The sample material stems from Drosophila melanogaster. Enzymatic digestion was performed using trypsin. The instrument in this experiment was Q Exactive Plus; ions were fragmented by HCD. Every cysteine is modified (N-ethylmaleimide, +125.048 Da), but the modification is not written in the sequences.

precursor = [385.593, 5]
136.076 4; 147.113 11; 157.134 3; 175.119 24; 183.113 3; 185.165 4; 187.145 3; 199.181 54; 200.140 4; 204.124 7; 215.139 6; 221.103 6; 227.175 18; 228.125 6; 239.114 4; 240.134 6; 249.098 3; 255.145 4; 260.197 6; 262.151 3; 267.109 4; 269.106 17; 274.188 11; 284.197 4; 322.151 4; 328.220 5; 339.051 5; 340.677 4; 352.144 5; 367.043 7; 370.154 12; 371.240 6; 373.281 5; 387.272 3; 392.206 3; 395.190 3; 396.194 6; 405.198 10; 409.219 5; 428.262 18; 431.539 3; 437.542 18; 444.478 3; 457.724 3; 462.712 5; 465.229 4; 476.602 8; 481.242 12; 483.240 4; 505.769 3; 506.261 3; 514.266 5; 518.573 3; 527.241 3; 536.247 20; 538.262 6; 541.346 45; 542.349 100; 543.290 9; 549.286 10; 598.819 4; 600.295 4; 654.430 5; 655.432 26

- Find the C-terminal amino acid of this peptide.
  R, that is, arginine.

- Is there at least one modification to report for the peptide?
  No, none to report.

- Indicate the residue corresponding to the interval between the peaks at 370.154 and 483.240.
  For a gap of 113.086, the match is leucine or isoleucine (L/I), with residue mass 113.084.

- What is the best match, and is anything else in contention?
  MHTLLEKFDEHDGPVR (99%)

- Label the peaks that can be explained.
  [(175.119, "y1"), (269.106, "b2"), (274.188, "y2"), (340.677, "y6++"), (352.144, "b3-H2O"), (370.154, "b3"), (371.240, "y3"), (396.194, "y7-H2O++"), (405.198, "y7++"), (428.262, "y4"), (462.712, "y8++"), (465.229, "b4-H2O"), (481.242, "y12+++"), (483.240, "b4"), (518.573, "b13+++"), (527.241, "y9-H2O++"), (536.247, "y9++"), (543.290, "y5"), (600.295, "y10++")]

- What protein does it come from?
  Coatomer subunit alpha (alphaCOP, O77285), residues 40 to 55.

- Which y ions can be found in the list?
  y1, y2, y3, y4, y5, y6, y7, y8, y9, y10 and y12.